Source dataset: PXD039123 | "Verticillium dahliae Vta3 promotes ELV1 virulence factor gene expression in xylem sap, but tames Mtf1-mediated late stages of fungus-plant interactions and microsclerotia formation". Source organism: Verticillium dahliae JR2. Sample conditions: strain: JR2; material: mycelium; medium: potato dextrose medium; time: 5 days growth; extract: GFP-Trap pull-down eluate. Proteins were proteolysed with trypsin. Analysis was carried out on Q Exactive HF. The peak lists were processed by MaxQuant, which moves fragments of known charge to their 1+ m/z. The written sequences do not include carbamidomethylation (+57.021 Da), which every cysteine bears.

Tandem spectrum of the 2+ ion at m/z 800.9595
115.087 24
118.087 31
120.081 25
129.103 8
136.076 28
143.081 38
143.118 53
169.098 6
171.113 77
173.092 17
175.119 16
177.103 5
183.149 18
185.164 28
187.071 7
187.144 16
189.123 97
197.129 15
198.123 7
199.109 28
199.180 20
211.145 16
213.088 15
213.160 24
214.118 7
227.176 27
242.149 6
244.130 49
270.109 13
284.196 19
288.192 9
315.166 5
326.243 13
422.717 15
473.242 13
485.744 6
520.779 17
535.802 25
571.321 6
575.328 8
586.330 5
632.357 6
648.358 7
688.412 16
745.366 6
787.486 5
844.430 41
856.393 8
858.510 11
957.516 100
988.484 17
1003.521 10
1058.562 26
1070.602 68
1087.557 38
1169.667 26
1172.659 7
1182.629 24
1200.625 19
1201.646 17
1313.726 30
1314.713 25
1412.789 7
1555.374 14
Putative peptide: AATPDGLGPHAVLLVAV
Match confidence: 99%
Also possible: none in contention
Modified residues: none
Chemical formula: C73H121N19O21
Error: +3.7 ppm
Observed mass: 1599.904 Da
Cleavage: one end was not made by the enzyme
Order taken from the database: P4-A11
Peak labels: a2 (115.087) | y1 (118.087) | b2 (143.081) | y2-H2O (171.113) | y2 (189.123) | b3 (244.130) | int PDG (270.109) | int AVL (284.196) | y3 (288.192) | int VLL (326.243) | b11-H2O^2 (485.744) | b14-H2O^2 (648.358) | b11 (988.484) | b12 (1087.557) | b13-H2O (1182.629) | b13 (1200.625) | b14 (1313.726) | b15 (1412.789)